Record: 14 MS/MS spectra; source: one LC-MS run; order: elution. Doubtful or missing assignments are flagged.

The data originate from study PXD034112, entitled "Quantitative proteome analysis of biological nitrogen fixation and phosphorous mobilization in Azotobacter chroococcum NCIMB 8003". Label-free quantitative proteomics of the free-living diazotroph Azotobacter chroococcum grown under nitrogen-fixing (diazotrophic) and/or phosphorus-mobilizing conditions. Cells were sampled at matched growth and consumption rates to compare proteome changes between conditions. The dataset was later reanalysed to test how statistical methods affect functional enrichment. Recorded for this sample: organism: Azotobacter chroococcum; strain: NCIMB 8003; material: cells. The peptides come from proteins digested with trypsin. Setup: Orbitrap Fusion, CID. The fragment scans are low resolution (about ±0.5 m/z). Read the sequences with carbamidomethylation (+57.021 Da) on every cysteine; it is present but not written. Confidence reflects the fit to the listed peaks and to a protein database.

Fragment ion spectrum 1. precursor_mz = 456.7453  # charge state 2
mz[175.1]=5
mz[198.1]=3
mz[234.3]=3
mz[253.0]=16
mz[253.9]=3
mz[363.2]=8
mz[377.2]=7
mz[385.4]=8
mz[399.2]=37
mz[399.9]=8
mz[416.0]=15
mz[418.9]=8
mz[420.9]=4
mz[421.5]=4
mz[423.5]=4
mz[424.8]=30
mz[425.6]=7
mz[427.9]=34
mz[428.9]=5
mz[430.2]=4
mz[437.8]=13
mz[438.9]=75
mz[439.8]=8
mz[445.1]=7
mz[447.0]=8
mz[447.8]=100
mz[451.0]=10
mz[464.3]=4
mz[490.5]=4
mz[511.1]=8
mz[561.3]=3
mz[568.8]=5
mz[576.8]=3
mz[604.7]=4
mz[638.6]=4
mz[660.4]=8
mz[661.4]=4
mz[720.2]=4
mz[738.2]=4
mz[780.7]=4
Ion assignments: 175.1 = y1 +R | 385.4 = y3 +PL | 660.4 = y5 +KM[+15.9949] | 399.2 = y6(2+) +H | 253.0 = b2 +DH | 738.2 = b6 | 363.2 = b3-H2O | 511.1 = b4-NH3 | 720.2 = b6-H2O | 447.8 = p-H2O(2+) | 661.4 = y5 M+1
What it could be:
1. DHKM[+15.9949]PLR | 0.45
Measured neutral mass: 911.476 Da

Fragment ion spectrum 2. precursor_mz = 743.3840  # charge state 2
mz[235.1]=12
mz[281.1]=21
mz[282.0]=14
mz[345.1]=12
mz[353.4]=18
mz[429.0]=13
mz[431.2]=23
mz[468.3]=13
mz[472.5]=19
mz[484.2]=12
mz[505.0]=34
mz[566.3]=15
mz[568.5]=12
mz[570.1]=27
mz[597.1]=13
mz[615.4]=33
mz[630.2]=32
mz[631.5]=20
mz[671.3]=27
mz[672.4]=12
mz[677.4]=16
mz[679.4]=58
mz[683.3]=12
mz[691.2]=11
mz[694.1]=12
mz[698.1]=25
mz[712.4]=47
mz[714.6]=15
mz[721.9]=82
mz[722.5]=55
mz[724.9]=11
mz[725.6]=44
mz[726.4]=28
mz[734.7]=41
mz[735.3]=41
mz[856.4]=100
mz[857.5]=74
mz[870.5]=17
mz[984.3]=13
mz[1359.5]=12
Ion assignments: none made
What it could be: unidentified
Measured neutral mass: 1484.753 Da

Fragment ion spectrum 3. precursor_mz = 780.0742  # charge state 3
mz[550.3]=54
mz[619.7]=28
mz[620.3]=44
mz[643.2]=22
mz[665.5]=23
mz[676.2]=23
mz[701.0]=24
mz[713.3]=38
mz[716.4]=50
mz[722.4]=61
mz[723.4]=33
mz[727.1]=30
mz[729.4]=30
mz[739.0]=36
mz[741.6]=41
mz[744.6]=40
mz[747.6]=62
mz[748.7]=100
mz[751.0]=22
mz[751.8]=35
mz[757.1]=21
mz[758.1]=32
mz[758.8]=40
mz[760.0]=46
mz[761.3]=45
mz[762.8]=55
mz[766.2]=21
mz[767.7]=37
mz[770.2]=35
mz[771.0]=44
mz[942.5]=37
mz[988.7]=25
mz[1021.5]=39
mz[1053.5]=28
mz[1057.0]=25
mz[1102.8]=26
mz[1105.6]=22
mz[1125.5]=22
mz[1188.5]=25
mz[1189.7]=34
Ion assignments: none made
What it could be: no reliable match
Measured neutral mass: 2337.201 Da

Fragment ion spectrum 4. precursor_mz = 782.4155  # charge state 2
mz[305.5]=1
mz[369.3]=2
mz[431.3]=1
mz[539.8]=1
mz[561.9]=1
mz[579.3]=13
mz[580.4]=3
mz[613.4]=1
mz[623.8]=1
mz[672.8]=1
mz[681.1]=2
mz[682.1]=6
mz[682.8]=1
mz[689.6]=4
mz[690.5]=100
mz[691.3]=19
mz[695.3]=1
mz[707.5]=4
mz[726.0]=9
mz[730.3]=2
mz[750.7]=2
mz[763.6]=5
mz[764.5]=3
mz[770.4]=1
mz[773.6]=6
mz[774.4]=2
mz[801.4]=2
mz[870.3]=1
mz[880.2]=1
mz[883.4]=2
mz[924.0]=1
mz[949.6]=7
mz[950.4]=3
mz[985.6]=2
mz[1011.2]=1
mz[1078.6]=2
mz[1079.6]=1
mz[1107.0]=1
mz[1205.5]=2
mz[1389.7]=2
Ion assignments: 579.3 = y5 | 690.5 = y13(2+) | 726.0 = y14(2+) +A | 730.3 = b7 | 1205.5 = b12 | 1389.7 = b14 +LA | 773.6 = p-H2O(2+) | 580.4 = y5 M+1
What it could be:
1. LAEEESAALAGYLAR | 0.85
Monoisotopic mass: 1562.7940 Da
Precursor error: +14.3 ppm
Bonds covered: 6 of 14
Measured neutral mass: 1562.816 Da

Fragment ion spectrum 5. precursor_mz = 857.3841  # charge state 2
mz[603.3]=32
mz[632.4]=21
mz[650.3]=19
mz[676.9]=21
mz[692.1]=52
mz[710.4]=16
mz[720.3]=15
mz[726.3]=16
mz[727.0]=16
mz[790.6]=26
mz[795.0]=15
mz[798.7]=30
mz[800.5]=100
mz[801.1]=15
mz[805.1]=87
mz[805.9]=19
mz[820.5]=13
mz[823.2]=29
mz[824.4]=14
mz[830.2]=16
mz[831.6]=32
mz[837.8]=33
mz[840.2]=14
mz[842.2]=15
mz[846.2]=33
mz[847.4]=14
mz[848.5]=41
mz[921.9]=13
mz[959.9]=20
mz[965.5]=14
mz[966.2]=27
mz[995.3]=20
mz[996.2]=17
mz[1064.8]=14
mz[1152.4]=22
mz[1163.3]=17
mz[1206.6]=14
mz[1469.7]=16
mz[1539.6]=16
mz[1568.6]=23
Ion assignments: 632.4 = y6 | 692.1 = y12(2+) | 603.3 = b5 | 995.3 = b8 +NFM | 1539.6 = a14 | 848.5 = p-H2O(2+)
What it could be:
1. DTDRDNFMSGEEAVK | 0.50
Measured neutral mass: 1712.754 Da

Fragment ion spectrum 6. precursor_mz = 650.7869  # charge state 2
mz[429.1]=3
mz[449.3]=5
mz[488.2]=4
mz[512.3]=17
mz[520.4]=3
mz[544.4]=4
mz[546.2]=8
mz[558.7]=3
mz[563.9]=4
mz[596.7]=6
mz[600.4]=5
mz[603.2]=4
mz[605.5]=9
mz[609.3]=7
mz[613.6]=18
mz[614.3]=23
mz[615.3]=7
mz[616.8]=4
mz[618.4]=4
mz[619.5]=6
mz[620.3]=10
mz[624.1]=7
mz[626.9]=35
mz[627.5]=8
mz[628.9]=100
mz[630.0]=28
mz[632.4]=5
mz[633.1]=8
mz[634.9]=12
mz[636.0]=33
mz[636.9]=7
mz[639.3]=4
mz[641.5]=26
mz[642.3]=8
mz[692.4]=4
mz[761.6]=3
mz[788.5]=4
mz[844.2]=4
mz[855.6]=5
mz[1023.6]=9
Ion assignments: none made
What it could be: no confident match
Measured neutral mass: 1299.559 Da

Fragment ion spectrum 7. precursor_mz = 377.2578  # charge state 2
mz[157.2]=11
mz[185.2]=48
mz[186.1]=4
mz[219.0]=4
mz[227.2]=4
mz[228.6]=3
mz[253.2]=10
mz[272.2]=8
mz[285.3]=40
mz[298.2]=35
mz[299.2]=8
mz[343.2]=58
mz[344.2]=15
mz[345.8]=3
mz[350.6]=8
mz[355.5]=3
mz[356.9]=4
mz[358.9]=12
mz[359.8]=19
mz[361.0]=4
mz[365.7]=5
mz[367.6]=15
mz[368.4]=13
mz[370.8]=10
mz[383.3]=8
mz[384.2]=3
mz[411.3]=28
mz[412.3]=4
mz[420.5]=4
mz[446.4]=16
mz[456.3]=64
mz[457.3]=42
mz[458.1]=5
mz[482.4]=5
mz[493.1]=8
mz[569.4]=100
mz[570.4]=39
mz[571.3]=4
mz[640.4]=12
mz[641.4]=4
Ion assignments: 272.2 = y2 +PR | 343.2 = y3 +A | 456.3 = y4 +L | 569.4 = y5 +L | 285.3 = y5(2+) | 640.4 = y6 +A | 185.2 = b2 +IA | 298.2 = b3 +L | 411.3 = b4 +L | 482.4 = b5 +A | 383.3 = a4 | 157.2 = a2 or y1-H2O | 412.3 = b4 M+1 | 570.4 = y5 M+1 | 641.4 = y6 M+1
What it could be:
1. IALLAPR | 0.65
2. IALIAPR | 0.25
The sequence fits with Ile and with Leu.
Measured neutral mass: 752.501 Da

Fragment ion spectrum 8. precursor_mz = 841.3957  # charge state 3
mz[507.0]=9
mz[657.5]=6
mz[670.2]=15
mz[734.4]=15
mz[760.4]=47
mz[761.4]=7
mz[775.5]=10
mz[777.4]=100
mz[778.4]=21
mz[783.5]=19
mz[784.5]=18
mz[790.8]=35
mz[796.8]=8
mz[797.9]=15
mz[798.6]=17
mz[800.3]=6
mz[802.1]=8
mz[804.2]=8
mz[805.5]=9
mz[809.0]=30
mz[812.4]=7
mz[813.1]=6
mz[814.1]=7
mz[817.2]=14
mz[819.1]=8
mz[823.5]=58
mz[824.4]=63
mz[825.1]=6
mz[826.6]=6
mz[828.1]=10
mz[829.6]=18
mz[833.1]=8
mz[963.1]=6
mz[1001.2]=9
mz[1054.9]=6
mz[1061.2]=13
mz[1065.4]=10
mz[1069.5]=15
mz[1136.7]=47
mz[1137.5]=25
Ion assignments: none made
What it could be: unassigned
Measured neutral mass: 2521.165 Da

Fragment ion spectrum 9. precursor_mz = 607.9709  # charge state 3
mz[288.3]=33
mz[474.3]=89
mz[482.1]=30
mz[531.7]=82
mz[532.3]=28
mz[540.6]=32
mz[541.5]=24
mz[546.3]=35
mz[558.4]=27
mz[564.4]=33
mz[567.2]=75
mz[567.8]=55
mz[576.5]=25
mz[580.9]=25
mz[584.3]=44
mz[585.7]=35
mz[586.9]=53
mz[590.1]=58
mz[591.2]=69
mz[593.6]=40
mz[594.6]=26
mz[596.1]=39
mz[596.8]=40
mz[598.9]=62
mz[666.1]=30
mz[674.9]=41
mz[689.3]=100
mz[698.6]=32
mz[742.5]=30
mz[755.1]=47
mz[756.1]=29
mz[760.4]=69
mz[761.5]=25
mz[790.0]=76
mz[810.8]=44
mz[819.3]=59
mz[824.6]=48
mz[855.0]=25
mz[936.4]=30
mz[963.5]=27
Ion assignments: 288.3 = y2 +IR | 474.3 = y4 +GE | 689.3 = y6 +SQ | 760.4 = y7 +A | 963.5 = b9 | 482.1 = b9(2+) | 531.7 = b10(2+) +V | 567.2 = b11(2+) +A | 674.9 = b13(2+) +SQ | 824.6 = b16(2+) +GEI | 742.5 = y7-H2O | 558.4 = b11-H2O(2+) | 666.1 = b13-H2O(2+) | 761.5 = y7 M+1
What it could be:
1. EARDDAASFVASQGEIR | 0.90
Monoisotopic mass: 1820.8653 Da
Precursor error: +14.0 ppm
Bonds covered: 6 of 16
Measured neutral mass: 1820.891 Da

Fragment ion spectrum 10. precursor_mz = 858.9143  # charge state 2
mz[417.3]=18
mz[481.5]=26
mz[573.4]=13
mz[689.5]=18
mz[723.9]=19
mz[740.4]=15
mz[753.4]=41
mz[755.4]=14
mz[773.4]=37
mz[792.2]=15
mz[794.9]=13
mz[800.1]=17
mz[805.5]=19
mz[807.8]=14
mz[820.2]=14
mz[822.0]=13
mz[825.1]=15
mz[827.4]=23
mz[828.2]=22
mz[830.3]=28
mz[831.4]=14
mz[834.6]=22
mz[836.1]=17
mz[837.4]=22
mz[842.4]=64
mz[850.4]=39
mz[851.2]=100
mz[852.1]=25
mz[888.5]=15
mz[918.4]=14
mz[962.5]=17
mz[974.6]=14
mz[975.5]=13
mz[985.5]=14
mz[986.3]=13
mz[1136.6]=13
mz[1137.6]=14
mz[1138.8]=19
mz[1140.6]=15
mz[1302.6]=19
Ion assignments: none made
What it could be: none found
Measured neutral mass: 1715.814 Da

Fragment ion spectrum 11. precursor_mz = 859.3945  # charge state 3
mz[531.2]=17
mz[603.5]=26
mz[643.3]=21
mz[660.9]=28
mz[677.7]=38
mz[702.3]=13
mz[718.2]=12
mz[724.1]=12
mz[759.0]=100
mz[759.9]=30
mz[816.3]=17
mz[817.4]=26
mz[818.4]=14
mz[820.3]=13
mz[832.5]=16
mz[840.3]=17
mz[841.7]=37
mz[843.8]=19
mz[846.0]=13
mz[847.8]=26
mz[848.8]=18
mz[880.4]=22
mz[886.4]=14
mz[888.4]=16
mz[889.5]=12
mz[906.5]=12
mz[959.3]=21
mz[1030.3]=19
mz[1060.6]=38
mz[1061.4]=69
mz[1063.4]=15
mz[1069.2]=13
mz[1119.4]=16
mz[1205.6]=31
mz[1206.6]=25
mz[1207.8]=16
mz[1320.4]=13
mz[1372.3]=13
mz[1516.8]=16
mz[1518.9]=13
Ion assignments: 880.4 = y7 | 1205.6 = y10 +PDI | 603.5 = y10(2+) | 660.9 = y11(2+) +D | 1516.8 = y13 +PV | 759.0 = y13(2+) | 702.3 = b5 | 1060.6 = b8 +EQT | 677.7 = b11-H2O(2+) or b11-NH3(2+) | 1206.6 = y10 M+1
What it could be:
1. HYWTNEQTPVDPDIWMESAEK | 0.85
Monoisotopic mass: 2575.1326 Da
Precursor error: +11.3 ppm
Bonds covered: 5 of 20
Measured neutral mass: 2575.162 Da

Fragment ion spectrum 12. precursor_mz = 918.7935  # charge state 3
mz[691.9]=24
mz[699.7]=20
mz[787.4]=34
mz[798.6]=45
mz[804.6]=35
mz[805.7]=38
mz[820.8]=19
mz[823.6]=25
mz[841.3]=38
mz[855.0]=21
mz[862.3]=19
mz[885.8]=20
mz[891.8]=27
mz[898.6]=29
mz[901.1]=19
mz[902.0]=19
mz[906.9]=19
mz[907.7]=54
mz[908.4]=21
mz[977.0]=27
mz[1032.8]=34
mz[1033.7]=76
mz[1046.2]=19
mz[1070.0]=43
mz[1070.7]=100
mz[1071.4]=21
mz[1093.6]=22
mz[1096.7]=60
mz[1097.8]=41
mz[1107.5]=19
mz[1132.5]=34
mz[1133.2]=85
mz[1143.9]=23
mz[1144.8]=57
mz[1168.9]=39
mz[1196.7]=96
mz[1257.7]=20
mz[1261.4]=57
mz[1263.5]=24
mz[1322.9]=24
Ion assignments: 907.7 = y8 | 798.6 = y13(2+) | 855.0 = y14(2+) +I | 1032.8 = y17(2+) +LEL | 1132.5 = y19(2+) +AQ | 804.6 = b7 | 1322.9 = b11 | 1096.7 = y18(2+) or b18(2+)
What it could be:
1. YAEQAQLELIYAYYKSQETEASR | 0.90
Monoisotopic mass: 2753.3184 Da
Precursor error: +14.6 ppm
Bonds covered: 7 of 22
Measured neutral mass: 2753.359 Da

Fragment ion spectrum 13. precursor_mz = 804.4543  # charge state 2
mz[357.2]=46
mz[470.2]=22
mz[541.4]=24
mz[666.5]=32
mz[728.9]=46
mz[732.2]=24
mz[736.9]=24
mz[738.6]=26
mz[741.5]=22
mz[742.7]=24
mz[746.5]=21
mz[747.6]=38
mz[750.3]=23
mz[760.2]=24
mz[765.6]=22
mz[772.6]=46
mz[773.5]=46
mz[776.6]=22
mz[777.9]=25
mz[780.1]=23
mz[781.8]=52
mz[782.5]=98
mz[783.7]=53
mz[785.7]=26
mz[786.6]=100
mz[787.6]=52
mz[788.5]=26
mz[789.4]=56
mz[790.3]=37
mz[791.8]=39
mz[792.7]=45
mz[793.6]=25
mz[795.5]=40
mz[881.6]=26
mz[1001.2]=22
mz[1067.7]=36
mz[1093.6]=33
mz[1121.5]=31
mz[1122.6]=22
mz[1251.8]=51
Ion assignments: 357.2 = y3 +PQL | 470.2 = y4 +L | 666.5 = y6 +PV | 881.6 = y8 +NT | 1067.7 = y10 +SV | 541.4 = b6 | 1251.8 = b13 | 795.5 = p-H2O(2+)
What it could be:
1. AQNAGVSVNTPVLPQL | 0.50
Measured neutral mass: 1606.894 Da

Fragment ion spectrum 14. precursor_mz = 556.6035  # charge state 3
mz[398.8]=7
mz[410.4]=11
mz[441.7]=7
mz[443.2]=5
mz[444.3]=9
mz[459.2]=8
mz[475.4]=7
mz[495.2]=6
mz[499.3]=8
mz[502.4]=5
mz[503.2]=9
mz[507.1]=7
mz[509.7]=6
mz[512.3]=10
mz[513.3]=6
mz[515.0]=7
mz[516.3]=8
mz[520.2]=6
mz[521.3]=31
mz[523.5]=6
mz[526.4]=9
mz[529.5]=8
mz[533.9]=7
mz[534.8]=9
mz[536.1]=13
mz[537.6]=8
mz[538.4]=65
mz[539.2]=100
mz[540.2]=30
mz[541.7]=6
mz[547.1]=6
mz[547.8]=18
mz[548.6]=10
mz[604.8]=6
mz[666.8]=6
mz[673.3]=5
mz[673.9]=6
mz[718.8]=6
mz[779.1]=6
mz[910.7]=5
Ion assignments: none made
What it could be: no reliable match
Measured neutral mass: 1666.789 Da